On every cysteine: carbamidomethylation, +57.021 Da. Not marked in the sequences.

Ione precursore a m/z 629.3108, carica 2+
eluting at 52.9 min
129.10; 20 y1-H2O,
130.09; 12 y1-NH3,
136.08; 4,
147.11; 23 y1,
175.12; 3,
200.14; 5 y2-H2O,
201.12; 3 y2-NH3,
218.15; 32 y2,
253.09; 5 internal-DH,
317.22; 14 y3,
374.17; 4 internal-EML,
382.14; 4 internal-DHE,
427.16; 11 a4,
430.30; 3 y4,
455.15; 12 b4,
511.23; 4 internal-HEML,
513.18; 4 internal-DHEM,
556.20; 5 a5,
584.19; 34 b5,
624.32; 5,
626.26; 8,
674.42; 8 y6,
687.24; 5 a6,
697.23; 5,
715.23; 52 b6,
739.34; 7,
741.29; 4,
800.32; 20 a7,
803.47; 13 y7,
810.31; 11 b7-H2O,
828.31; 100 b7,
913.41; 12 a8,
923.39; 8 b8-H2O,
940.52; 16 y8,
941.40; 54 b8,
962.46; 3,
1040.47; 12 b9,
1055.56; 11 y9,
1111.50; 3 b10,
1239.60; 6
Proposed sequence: SDDHEMLIVAK (0.99)
Mods: none | Calculated mass: 1256.6071 Da | Precursor mass error: -0.0 ppm | Explained intensity: 92% | Source protein: Peptidase M13 N-terminal domain-containing protein (g.19840, A0A1B6G491) | Location: 99-109 | Observed mass: 1256.607 Da

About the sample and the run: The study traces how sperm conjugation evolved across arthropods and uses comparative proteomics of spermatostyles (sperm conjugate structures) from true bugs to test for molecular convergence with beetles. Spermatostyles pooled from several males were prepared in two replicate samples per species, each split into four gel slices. Proteolysis was carried out with trypsin. Acquisition instrument: Orbitrap Fusion Lumos.